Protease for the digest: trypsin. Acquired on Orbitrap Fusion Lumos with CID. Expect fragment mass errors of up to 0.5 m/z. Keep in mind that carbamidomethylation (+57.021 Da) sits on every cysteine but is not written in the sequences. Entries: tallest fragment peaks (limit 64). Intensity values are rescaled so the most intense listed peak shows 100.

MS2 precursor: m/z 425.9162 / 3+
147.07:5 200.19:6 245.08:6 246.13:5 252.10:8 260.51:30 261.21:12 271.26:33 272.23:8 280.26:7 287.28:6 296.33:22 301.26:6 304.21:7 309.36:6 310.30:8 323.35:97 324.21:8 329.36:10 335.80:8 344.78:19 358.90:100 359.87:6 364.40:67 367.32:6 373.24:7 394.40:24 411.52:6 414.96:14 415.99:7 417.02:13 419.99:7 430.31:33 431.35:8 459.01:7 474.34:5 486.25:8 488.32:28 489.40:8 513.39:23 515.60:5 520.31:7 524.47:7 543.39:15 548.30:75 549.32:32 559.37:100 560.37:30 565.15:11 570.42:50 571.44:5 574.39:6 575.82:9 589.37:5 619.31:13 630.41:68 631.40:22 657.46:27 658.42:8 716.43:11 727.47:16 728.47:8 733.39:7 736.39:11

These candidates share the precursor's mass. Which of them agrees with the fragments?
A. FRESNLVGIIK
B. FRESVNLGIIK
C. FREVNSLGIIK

Result: B, FRESVNLGIIK.

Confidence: 90%
Matched peaks:
* 147.07 = y1
* 260.51 = b4++
* 304.21 = b2
* 310.30 = b5++
* 329.36 = y6++
* 367.32 = b6++
* 373.24 = y3
* 414.96 = b7-H2O++
* 430.31 = y4
* 431.35 = y4 isotope
* 520.31 = b4
* 543.39 = y5
* 565.15 = y10++ or b10++
* 619.31 = b5
* 657.46 = y6
* 658.42 = y6 isotope
* 733.39 = b6